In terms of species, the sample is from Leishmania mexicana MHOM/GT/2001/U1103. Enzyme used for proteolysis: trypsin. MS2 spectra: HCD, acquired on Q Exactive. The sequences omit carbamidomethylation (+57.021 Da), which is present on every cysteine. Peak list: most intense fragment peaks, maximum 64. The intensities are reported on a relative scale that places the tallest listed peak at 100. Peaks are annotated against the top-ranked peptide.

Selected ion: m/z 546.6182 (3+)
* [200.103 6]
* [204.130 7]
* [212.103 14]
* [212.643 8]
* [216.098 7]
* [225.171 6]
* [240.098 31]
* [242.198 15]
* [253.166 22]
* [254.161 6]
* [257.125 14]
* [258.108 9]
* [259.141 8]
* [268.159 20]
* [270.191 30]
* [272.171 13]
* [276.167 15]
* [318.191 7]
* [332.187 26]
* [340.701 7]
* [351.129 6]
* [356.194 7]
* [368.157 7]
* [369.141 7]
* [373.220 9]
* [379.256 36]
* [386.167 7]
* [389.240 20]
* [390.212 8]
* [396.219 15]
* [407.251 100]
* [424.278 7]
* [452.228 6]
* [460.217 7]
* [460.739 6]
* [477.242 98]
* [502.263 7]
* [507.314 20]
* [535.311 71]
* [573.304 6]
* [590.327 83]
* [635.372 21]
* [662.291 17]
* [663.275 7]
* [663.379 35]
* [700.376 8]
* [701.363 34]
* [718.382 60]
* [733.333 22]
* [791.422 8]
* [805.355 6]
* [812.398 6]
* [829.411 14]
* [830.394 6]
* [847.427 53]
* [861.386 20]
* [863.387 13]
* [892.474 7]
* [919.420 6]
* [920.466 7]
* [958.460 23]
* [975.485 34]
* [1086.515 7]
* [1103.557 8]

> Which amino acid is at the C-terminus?
Arginine (R).

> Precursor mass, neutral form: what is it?
1636.833 Da = 3 × (m/z − 1.00728).

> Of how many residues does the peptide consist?
The peptide has 13 residues.

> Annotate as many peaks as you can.
m/z 276.167: y2 +TR
m/z 390.212: y3 +N
m/z 477.242: y4 +S
m/z 590.327: y5 +L
m/z 718.382: y6 +Q
m/z 847.427: y7 +E
m/z 975.485: y8 +Q
m/z 1103.557: y9 +Q
m/z 270.191: b2 +RL
m/z 407.251: b3 +H
m/z 204.130: b3++
m/z 535.311: b4 +Q
m/z 268.159: b4++
m/z 663.379: b5 +Q
m/z 332.187: b5++
m/z 791.422: b6 +Q
m/z 396.219: b6++
m/z 920.466: b7 +E
m/z 460.739: b7++
m/z 259.141: y2-NH3
m/z 460.217: y4-NH3
m/z 573.304: y5-NH3
m/z 700.376: y6-H2O
m/z 701.363: y6-NH3
m/z 829.411: y7-H2O
m/z 830.394: y7-NH3
m/z 958.460: y8-NH3
m/z 1086.515: y9-NH3
m/z 253.166: b2-NH3
m/z 389.240: b3-H2O
m/z 452.228: b7-NH3++
m/z 242.198: a2
m/z 379.256: a3
m/z 507.314: a4
m/z 635.372: a5
m/z 892.474: a7
m/z 216.098: int. NT
m/z 240.098: int. QE-H2O
m/z 257.125: int. QQ
m/z 258.108: int. QE
m/z 368.157: int. QQE-H2O
m/z 386.167: int. QQE

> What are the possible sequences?
RLHQQQEQLSNTR (very high, 99%)